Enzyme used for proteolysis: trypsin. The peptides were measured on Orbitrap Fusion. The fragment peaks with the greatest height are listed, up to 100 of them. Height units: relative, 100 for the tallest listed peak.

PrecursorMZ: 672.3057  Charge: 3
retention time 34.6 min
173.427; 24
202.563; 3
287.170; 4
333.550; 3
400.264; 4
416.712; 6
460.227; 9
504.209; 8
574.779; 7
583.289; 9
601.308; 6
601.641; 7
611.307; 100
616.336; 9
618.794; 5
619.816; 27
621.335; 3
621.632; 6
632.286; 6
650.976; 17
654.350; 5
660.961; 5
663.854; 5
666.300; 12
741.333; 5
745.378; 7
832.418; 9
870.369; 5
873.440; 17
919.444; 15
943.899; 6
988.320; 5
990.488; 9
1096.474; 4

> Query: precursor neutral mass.
From (m/z − 1.00728) × 3 we get 2013.895 Da.

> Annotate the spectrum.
{"y3 +KPR": 400.26, "y5 +SE": 616.34, "y6 +E": 745.38, "y7 +S": 832.42, "y7++": 416.71, "y8 +S": 919.44, "y8++": 460.23, "y9 +A": 990.49, "y11++ +GT": 574.78, "y12++ +D": 632.29, "y14++ +AM[Oxidation]": 741.33, "y16++ +EE": 870.37, "y17++ +F": 943.90, "b10": 1096.47, "b9-H2O++": 504.21, "precursor-H2O+++": 666.30}

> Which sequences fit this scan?
KFEEAM[Oxidation]DGTASSESEKPR (very high)

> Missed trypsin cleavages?
The sequence shows 1: after K1.

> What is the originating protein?
Chaperone protein DnaJ (dnaJ, C0D4R4, [Clostridium] asparagiforme), residues 357 to 374.

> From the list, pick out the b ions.
b10.